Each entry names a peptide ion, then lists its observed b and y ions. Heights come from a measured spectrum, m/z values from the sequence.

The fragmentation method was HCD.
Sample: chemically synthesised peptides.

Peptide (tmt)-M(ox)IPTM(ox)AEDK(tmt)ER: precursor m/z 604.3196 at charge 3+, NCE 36
	175.119: 470 = y1
	304.162: 30 = y2
	331.213: 999 = y3++
	377.206: 290 = b1
	388.727: 340 = y4++
	453.248: 40 = y5++
	488.767: 140 = y6++
	490.290: 240 = b2
	661.335: 250 = y9++
	661.419: 50 = y3
	688.390: 60 = b4
	717.877: 100 = y10++
	754.399: 90 = b9++
	776.446: 40 = y4
	818.920: 40 = b10++
	905.489: 40 = y5
	976.526: 70 = y6
	1150.532: 30 = b8
	1321.662: 40 = y9
	1434.746: 20 = y10

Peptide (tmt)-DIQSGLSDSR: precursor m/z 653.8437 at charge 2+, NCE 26
	175.119: 30 = y1
	262.151: 999 = y2
	345.197: 90 = b1
	458.281: 50 = b2
	464.210: 10 = y4
	586.340: 60 = b3
	634.315: 20 = y6
	673.372: 30 = b4
	721.348: 30 = y7
	730.393: 30 = b5
	843.477: 60 = b6
	849.406: 40 = y8
	962.490: 80 = y9
	1045.536: 859 = b8

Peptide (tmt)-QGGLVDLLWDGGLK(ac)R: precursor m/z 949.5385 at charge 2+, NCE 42
	175.119: 470 = y1
	345.224: 60 = y2
	358.229: 360 = b1
	415.250: 120 = b2
	458.309: 20 = y3
	472.272: 260 = b3
	515.330: 40 = y4
	572.352: 999 = y5
	585.356: 240 = b4
	684.424: 90 = b5
	687.378: 40 = y6
	799.451: 350 = b6
	873.458: 20 = y7
	912.535: 70 = b7
	986.542: 20 = y8
	1025.619: 30 = b8
	1099.626: 50 = y9

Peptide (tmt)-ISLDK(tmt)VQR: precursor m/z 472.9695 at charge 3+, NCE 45
	175.119: 999 = y1
	303.178: 150 = y2
	343.254: 400 = b1
	380.256: 260 = y4++
	402.246: 100 = y3
	430.286: 559 = b2
	437.769: 20 = y5++
	508.331: 360 = b5++
	537.827: 110 = y7++
	543.370: 220 = b3
	557.865: 20 = b6++
	658.397: 839 = b4
	759.504: 70 = y4
	874.531: 40 = y5
	987.615: 30 = y6
	1074.647: 110 = y7